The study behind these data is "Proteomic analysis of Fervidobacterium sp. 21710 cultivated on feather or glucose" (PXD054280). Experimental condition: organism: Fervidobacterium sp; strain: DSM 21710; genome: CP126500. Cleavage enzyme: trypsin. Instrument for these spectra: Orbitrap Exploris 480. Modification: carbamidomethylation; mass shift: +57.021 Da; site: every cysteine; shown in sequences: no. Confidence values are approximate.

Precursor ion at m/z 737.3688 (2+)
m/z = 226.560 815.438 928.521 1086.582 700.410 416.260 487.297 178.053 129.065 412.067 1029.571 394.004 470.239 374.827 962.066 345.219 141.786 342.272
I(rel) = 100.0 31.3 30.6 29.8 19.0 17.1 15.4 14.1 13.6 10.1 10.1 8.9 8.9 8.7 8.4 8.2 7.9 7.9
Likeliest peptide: GADGSGTLDNVAAGIR
Certainty: 0.99
Modified residues: none
Formula: C59H100N20O24
Share of listed intensity explained: 50%
Cleavages seen: 9 of 15
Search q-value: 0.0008
Precursor neutral mass: 1472.723 Da
Cleavage: one end was not made by the enzyme
Order taken from the database: G1-A2, D3-S5, N10-V11, G14-R16
Ion assignments:
y8: 815.438
y9: 928.521
y11: 1086.582
y7: 700.410
y4: 416.260
y5: 487.297
b2: 129.065
y10: 1029.571
y3: 345.219